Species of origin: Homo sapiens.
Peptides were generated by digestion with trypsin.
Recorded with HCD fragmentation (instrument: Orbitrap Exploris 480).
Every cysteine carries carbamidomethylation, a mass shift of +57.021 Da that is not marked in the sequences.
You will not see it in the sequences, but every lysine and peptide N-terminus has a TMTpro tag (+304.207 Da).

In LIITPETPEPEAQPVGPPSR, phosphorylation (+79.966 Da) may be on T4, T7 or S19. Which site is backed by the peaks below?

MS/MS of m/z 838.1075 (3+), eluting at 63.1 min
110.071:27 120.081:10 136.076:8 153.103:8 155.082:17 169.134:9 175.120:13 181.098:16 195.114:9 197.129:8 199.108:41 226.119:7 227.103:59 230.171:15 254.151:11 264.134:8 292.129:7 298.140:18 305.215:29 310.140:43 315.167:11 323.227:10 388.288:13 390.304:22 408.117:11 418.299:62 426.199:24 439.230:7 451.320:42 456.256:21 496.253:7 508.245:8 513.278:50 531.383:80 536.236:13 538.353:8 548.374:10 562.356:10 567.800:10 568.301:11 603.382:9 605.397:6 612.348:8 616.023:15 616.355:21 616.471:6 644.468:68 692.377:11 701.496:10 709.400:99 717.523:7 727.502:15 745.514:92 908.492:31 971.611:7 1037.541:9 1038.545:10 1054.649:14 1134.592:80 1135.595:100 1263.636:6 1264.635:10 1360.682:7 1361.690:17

The site is T7, that is, LIITPET(ph)PEPEAQPVGPPSR. The fragment evidence, b4 at 745.514 and b6 at 971.611, agrees with T7 but not with T4. There is a fit between y5 at 513.278, y7 at 709.400 and y11 at 1134.592 and T7, and none between y5 at 513.278, y7 at 709.400 and y11 at 1134.592 and S19.

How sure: 0.99
Annotation:
mz,ion
175.120,y1
456.256,y4
513.278,y5
612.348,y6
709.400,y7
908.492,y9
1037.541,y10
1134.592,y11
567.800,y11(2+)
1263.636,y12
1360.682,y13
418.299,b1
531.383,b2
644.468,b3
745.514,b4
971.611,b6
439.230,y4-NH3
496.253,y5-NH3
692.377,y7-NH3
727.502,b4-H2O
1054.649,b7-H3PO4
390.304,a1
616.471,a3
717.523,a4
155.082,int(GP)
169.134,int(PV-CO)
181.098,int(TP-H2O)
195.114,int(PP)
197.129,int(PV)
199.108,int(TP)
226.119,int(QP)
227.103,int(PE)
254.151,int(PVG)
298.140,int(PEA)
408.117,int(PET(ph))
426.199,int(PEAQ)
305.215,whole tag
568.301,y11(2+) M+1
1038.545,y10 M+1
1135.595,y11 M+1